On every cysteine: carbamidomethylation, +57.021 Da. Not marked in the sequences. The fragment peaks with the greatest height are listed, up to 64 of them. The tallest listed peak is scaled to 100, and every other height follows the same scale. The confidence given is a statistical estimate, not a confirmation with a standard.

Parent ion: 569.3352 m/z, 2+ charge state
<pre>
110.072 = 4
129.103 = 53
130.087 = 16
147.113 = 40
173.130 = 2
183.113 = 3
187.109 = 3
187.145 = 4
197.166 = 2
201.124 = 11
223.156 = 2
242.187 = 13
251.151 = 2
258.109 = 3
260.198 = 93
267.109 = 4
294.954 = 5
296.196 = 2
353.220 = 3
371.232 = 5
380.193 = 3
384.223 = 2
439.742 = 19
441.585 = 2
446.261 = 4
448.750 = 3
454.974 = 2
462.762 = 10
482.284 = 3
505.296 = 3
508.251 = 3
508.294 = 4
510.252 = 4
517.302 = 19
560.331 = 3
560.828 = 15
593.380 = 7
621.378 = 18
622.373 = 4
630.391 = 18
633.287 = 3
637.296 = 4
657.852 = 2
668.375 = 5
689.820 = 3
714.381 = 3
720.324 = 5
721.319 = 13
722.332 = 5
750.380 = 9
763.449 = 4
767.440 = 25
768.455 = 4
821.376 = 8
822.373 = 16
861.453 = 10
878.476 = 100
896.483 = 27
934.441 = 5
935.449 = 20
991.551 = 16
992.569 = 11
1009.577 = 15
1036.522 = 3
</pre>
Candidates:
#1 KLEHIAADIK: firm
PTMs: none
Calculated mass: 1136.6554 Da
Error: +0.4 ppm
Cleavages seen: 9 of 9
Organism: Homo sapiens
Order not shown by the fragments: none
Marked peaks:
147.113,y_1+
260.198,y_2+
446.261,y_4+
517.302,y_5+
630.391,y_6+
767.440,y_7+
384.223,y_7++
896.483,y_8+
448.750,y_8++
1009.577,y_9+
505.296,y_9++
242.187,b_2+
371.232,b_3+
508.294,b_4+
621.378,b_5+
763.449,b_7+
878.476,b_8+
439.742,b_8++
991.551,b_9+
129.103,y_1-H2O+
130.087,y_1-NH3+
353.220,b_3-H2O+
861.453,b_8-NH3+
593.380,a_5+
560.331,parent-H2O++
560.828,parent-NH3++
223.156,int. HI-CO
251.151,int. HI
258.109,int. AAD
267.109,int. EH
380.193,int. LEH
110.072,imm. H

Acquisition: This sample is of Homo sapiens origin. Fragmented using HCD.